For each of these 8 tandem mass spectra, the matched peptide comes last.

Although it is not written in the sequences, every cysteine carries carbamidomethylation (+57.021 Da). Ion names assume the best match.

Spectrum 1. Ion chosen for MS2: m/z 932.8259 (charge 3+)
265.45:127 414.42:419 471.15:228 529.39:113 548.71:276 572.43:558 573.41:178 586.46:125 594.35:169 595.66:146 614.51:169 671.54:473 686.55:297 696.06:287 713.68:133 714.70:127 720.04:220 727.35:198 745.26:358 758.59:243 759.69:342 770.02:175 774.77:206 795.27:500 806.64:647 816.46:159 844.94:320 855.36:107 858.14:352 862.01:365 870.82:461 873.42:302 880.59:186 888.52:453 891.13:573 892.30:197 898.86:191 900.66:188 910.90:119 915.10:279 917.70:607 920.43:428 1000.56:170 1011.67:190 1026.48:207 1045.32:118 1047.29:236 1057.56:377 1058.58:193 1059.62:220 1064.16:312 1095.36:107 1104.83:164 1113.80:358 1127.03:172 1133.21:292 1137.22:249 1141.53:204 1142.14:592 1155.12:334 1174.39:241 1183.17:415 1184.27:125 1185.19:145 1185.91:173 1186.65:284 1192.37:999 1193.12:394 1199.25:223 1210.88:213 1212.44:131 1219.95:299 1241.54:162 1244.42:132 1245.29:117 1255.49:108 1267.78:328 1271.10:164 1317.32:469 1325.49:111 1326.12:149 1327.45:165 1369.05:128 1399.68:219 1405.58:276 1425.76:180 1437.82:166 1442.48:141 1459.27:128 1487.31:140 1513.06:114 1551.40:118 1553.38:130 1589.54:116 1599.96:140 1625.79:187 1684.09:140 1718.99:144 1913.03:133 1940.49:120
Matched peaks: 414.42 -> y4+, 572.43 -> y6+ +GT, 671.54 -> y7+ +V, 758.59 -> y8+ +S, 1000.56 -> y10+ +EI, 1057.56 -> y11+ +G, 529.39 -> y11++, 1185.91 -> y12+ +Q, 686.55 -> y13++ +W, 471.15 -> b5+, 1026.48 -> b10+, 1425.76 -> b14+, 713.68 -> b14++, 806.64 -> b15++ +W, 870.82 -> b16++ +Q, 1141.53 -> b22++, 1192.37 -> b23++ +T, 1326.12 -> b26++ +PAV, 880.59 -> b9-NH3+, 1183.17 -> b23-H2O++, 573.41 -> y6+ 13C
Peptide: AVGKDPLTDEASQLWQGEISVGTPAVK, very strong, 99%

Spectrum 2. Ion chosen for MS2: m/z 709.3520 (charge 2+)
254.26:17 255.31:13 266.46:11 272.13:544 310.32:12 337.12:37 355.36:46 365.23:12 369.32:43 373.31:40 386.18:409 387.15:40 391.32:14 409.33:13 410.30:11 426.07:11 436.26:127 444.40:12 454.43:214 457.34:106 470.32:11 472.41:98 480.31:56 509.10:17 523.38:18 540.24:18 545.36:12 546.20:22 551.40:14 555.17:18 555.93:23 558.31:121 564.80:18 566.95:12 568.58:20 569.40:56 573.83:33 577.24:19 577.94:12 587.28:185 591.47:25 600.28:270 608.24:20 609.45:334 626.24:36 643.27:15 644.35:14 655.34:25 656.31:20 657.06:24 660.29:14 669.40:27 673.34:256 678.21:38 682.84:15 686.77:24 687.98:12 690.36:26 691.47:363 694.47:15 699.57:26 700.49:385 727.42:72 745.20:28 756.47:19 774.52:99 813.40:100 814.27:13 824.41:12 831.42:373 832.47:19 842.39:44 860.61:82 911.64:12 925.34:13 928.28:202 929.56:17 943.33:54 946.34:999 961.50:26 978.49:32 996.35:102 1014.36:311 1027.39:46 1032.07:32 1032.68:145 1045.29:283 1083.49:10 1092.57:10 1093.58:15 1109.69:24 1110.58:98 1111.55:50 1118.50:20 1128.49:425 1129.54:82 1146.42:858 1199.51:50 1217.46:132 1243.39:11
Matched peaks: 386.18 -> y3+ +NPR, 457.34 -> y4+ +A, 558.31 -> y5+ +T, 673.34 -> y6+ +D, 774.52 -> y7+ +T, 831.42 -> y8+ +G, 946.34 -> y9+ +D, 1045.29 -> y10+ +V, 1146.42 -> y11+ +T, 573.83 -> y11++, 1217.46 -> y12+ +A, 609.45 -> y12++, 373.31 -> b4+, 472.41 -> b5+ +V, 587.28 -> b6+ +D, 745.20 -> b8+ +GT, 860.61 -> b9+ +D, 961.50 -> b10+ +T, 1032.68 -> b11+ +A, 655.34 -> y6-H2O+, 813.40 -> y8-H2O+, 928.28 -> y9-H2O+, 1027.39 -> y10-H2O+, 1199.51 -> y12-H2O+, 600.28 -> y12-H2O++, 355.36 -> b4-H2O+, 454.43 -> b5-H2O+, 569.40 -> b6-H2O+, 626.24 -> b7-H2O+, 727.42 -> b8-H2O+, 842.39 -> b9-H2O+, 943.33 -> b10-H2O+, 1014.36 -> b11-H2O+, 1128.49 -> b12-H2O+, 272.13 -> y2+ or b3+, 700.49 -> prec-H2O++, 387.15 -> y3+ 13C, 814.27 -> y8-H2O+ 13C, 832.47 -> y8+ 13C, 1129.54 -> b12-H2O+ 13C
Peptide: TVATVDGTDTANPR, very strong, 99%

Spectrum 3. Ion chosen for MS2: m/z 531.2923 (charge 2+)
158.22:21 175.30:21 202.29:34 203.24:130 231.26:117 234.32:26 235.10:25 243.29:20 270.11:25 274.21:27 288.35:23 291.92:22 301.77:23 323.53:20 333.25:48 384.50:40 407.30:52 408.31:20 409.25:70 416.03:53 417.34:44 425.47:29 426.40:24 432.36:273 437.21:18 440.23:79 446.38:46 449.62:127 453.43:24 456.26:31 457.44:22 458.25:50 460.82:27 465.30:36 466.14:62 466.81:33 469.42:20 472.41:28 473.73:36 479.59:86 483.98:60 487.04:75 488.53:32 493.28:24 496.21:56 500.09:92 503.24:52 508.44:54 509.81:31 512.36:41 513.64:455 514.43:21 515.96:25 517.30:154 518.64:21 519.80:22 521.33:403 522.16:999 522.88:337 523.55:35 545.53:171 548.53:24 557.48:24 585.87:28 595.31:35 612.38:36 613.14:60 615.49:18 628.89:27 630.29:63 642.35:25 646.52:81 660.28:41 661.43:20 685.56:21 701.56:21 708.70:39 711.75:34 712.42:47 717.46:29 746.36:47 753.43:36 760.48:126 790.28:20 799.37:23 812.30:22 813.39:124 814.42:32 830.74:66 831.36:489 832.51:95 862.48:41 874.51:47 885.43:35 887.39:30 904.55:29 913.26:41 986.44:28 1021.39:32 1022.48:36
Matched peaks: 175.30 -> y1+ +R, 333.25 -> y3+ +TG, 432.36 -> y4+ +V, 545.53 -> y5+ +I, 646.52 -> y6+ +T, 760.48 -> y7+ +N, 831.36 -> y8+ +A, 231.26 -> b2+ +MV, 517.30 -> b5+ +ANT, 612.38 -> b6-H2O+, 712.42 -> b7-NH3+, 203.24 -> a2+, 274.21 -> a3+, 813.39 -> b8-NH3+ or y8-H2O+, 522.16 -> prec-H2O++, 832.51 -> y8+ 13C
Peptide: MVANTIVTGR, very strong, 99%

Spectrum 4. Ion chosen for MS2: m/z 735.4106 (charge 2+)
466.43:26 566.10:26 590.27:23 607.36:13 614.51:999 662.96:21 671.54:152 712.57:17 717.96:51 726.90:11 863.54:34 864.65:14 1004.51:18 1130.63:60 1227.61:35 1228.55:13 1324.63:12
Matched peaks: 863.54 -> y8+, 1130.63 -> y11+ +PGI, 566.10 -> y11++, 1227.61 -> y12+ +P, 614.51 -> y12++, 671.54 -> y13++ +N, 607.36 -> b7+, 1004.51 -> b11+, 590.27 -> b7-NH3+, 864.65 -> y8+ 13C, 1228.55 -> y12+ 13C
Peptide: GANPPGIQGLVTFAK, strong, 90%

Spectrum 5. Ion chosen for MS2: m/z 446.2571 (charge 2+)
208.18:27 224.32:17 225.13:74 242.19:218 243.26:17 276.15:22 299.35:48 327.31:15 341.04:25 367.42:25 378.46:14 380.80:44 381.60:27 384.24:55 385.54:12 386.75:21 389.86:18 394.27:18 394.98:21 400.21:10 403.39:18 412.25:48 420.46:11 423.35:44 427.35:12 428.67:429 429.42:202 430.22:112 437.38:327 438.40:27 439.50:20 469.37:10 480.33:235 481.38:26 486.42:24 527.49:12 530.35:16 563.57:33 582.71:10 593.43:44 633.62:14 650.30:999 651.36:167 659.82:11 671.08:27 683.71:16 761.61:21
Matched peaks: 276.15 -> y2+ +TR, 423.35 -> y3+ +F, 480.33 -> y4+ +G, 593.43 -> y5+ +L, 650.30 -> y6+ +G, 242.19 -> b2+ +LQ, 299.35 -> b3+ +G, 412.25 -> b4+ +L, 225.13 -> b2-NH3+, 437.38 -> prec-H2O++, 481.38 -> y4+ 13C, 651.36 -> y6+ 13C
Peptide: LQGLGFTR, very strong, 99%

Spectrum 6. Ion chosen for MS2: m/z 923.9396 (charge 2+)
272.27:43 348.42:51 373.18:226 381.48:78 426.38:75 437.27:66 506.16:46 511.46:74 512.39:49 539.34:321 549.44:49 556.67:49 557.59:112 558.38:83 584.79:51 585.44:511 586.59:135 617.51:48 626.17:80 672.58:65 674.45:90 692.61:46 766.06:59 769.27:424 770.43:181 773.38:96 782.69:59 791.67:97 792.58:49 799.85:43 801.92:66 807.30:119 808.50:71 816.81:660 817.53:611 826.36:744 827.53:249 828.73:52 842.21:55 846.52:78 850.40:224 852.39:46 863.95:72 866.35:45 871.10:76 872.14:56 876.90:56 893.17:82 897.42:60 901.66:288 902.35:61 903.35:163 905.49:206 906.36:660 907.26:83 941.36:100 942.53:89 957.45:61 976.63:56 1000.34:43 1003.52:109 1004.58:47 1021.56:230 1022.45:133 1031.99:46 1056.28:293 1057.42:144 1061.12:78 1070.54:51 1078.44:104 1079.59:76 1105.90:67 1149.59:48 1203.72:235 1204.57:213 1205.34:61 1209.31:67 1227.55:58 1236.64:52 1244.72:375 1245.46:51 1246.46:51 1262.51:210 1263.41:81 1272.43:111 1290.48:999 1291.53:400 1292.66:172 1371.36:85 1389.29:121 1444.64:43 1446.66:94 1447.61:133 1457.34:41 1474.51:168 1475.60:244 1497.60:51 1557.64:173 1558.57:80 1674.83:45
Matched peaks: 272.27 -> y2+ +PR, 585.44 -> y5+ +PDT, 769.27 -> y7+ +PS, 826.36 -> y8+ +G, 941.36 -> y9+ +D, 1056.28 -> y10+ +D, 1290.48 -> y12+ +SF, 1446.66 -> y14+ +GV, 816.81 -> y15++ +W, 906.36 -> b8+, 1021.56 -> b9+ +D, 1078.44 -> b10+ +G, 1262.51 -> b12+ +PS, 1474.51 -> b14+ +PD, 1272.43 -> y12-H2O+, 539.34 -> b5-H2O+, 626.17 -> b6-H2O+, 773.38 -> b7-H2O+, 1003.52 -> b9-H2O+, 1557.64 -> b15-H2O+, 373.18 -> y3+ or a3+, 586.59 -> y5+ 13C, 770.43 -> y7+ 13C, 827.53 -> y8+ 13C, 907.26 -> b8+ 13C, 1004.58 -> b9-H2O+ 13C, 1022.45 -> b9+ 13C, 1057.42 -> y10+ 13C, 1079.59 -> b10+ 13C, 1263.41 -> b12+ 13C, 1291.53 -> y12+ 13C, 1558.57 -> b15-H2O+ 13C
Peptide: LTWGVSFDDGPSPDTPR, very strong, 99%

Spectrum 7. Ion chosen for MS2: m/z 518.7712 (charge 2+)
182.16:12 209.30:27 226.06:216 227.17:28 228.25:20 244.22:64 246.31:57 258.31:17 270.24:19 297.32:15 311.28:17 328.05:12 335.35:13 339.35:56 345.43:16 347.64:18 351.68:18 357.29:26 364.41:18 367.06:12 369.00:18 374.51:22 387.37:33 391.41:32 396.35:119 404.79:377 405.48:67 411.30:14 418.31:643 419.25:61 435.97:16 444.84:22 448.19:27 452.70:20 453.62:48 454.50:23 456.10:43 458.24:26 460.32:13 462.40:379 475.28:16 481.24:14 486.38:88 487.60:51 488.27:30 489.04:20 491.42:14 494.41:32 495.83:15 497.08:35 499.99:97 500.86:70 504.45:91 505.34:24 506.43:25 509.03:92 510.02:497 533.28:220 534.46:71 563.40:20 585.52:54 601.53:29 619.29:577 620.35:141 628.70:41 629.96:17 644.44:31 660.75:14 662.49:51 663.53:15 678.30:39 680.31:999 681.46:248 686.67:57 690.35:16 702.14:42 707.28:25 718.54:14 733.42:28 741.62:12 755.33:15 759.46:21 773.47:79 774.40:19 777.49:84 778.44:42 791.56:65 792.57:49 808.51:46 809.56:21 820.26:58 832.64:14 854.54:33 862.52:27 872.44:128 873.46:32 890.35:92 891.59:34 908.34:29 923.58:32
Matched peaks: 246.31 -> y2+ +VK, 418.31 -> y4+ +TA, 533.28 -> y5+ +D, 680.31 -> y6+ +F, 808.51 -> y7+ +K, 404.79 -> y7++, 923.58 -> y8+ +D, 462.40 -> y8++, 357.29 -> b3+ +(ac)-ADK, 504.45 -> b4+ +F, 619.29 -> b5+ +D, 890.35 -> b8+ +TAV, 486.38 -> b4-H2O+, 773.47 -> b7-H2O+, 872.44 -> b8-H2O+, 510.02 -> prec-H2O++, 419.25 -> y4+ 13C, 505.34 -> b4+ 13C, 534.46 -> y5+ 13C, 620.35 -> b5+ 13C, 681.46 -> y6+ 13C, 809.56 -> y7+ 13C
Peptide: (ac)-ADKFDTAVK, very strong, 99%

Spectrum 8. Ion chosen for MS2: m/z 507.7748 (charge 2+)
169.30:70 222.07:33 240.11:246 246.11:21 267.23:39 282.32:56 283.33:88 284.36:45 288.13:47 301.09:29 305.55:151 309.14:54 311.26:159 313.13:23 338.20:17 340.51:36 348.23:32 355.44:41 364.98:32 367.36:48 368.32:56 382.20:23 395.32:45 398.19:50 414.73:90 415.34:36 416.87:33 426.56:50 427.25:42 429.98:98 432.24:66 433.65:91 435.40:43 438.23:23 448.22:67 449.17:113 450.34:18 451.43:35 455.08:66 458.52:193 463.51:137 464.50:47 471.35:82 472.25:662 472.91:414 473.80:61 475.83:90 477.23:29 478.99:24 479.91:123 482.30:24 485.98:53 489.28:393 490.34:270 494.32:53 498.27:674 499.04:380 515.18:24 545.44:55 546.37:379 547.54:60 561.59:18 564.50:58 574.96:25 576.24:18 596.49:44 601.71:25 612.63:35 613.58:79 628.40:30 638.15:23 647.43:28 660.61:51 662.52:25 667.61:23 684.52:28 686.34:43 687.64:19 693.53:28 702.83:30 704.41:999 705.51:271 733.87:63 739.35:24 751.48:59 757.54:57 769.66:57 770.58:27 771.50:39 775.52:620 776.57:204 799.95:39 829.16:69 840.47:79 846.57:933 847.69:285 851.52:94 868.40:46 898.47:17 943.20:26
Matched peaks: 432.24 -> y3+ +WVK, 546.37 -> y4+ +N, 647.43 -> y5+ +T, 704.41 -> y6+ +G, 775.52 -> y7+ +A, 846.57 -> y8+ +A, 472.25 -> y9++ +P, 240.11 -> b3+ +APA, 311.26 -> b4+ +A, 368.32 -> b5+ +G, 868.40 -> b9+, 757.54 -> y7-H2O+, 463.51 -> y9-H2O++, 751.48 -> b8-H2O+, 851.52 -> b9-NH3+, 283.33 -> a4+, 498.27 -> prec-H2O++, 547.54 -> y4+ 13C, 705.51 -> y6+ 13C, 776.57 -> y7+ 13C, 847.69 -> y8+ 13C
Peptide: APAAGTNWVK, very strong, 99%

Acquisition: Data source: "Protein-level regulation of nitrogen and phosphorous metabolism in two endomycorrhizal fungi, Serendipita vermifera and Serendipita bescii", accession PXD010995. Sample from Serendipita vermifera MAFF 305830. Fungal material lysed in SDS buffer, proteins TCA-precipitated, denatured, reduced and trypsin-digested; peptides analysed by two-dimensional LC-MS/MS on an LTQ Orbitrap. The proteins had been digested by trypsin. Low-resolution MS/MS; allow 0.5 m/z on fragment masses.